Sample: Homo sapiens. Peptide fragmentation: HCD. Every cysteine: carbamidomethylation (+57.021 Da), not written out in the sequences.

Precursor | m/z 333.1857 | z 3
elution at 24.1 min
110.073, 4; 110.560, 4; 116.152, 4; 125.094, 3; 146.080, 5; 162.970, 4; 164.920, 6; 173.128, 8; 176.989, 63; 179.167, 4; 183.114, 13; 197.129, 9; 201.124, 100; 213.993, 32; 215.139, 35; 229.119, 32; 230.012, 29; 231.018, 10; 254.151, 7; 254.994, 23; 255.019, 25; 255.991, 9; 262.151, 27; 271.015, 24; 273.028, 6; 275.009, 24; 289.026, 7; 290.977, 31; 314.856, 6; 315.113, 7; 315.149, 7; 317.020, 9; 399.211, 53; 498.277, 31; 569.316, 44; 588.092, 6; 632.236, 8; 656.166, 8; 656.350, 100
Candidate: VEISAVHSR
Confidence in the match: 0.99
Modified residues: none
Molecular formula: C42H72N14O14
Precursor error: +0.0 ppm
Matched intensity: 47%
Backbone bonds with an ion: 6 of 8
Protein match: Tudor-interacting repair regulator protein (NUDT16L1, Q9BRJ7)
Organism: Homo sapiens
Residues whose order the peaks leave open: V1-E2, S8-R9
Explained peaks: 262.151 y(2); 399.211 y(3); 498.277 y(4); 569.316 y(5); 656.350 y(6); 229.119 b(2); 201.124 a(2); 110.073 immonium H